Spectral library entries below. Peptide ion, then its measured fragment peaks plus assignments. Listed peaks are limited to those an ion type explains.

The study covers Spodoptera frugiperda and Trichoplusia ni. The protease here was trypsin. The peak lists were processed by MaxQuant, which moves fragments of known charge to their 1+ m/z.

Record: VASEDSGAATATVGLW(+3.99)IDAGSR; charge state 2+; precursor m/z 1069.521
143.118 12 a2
159.076 8 int AS
171.113 19 b2
175.119 25 y1
201.124 8 int TV
216.098 9 int SGA
217.082 12 int SE
240.134 10 b3-18
245.126 5 y2-17
258.145 10 b3
262.150 5 y2
314.099 6 int SED-18
319.172 12 y3
331.125 8 int DSGA
332.108 21 int SED
390.209 88 y4
403.147 9 int ASED
502.214 9 b5
505.237 29 y5
618.327 14 y6
699.297 10 b8-18
717.309 8 b8
791.367 18 y7-17
808.394 41 y7
978.500 100 y9
1077.573 39 y10
1178.616 77 y11
1249.656 60 y12
1332.679 8 y13-18
1350.700 85 y13
1421.739 73 y14
1492.778 18 y15
1549.808 25 y16
1636.827 9 y17
1751.846 6 y18
Estimated confidence: fairly high, 90%